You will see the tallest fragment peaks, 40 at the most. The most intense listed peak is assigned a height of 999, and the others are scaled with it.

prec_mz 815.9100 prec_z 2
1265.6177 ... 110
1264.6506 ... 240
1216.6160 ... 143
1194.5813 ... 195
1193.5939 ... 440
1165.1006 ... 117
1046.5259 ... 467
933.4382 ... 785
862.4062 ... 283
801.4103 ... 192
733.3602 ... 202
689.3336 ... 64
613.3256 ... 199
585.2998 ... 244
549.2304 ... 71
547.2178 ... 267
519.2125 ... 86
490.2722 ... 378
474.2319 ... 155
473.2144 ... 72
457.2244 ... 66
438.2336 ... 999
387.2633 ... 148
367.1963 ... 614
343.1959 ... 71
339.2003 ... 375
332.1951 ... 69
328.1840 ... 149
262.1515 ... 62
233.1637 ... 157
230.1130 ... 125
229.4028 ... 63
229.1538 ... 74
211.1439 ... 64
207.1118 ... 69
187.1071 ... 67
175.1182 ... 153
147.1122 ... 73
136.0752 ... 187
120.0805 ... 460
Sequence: [-17.0265]-QAALAFIAENEPFAR
Estimated confidence: very strong
Modified residues: cyclisation to pyroglutamate on the N-terminus
Chemical formula: C75H111N19O22
Calculated mass: 1629.8151 Da
Explained intensity: 62%
Species: Vibrio cholerae
Observed mass: 1629.805 Da
Fragment matches: y1 +R = 175.1182; y4 +PFA = 490.2722; y6 +NE = 733.3602; y7 +E = 862.4062; y8 +A = 933.4382; y9 +I = 1046.5259; y10 +F = 1193.5939; b4 = 367.1963; b5 +A = 438.2336; b6 +F = 585.2998; a4 = 339.2003; internal LAF = 332.1951; F immonium = 120.0805

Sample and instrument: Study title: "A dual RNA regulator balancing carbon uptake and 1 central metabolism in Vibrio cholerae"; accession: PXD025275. organism=Vibrio cholerae O1 biovar El Tor str. N16961. Recorded for this sample: material: cell lysate immunoprecipitate; genotype: wild type with SPA-tagged vcdP over-expression plasmid; treatment: anti-FLAG pull-down; medium: LB; time: mid-log phase. Protein digestion was performed with trypsin. Recorded with HCD fragmentation (instrument: Q Exactive Plus).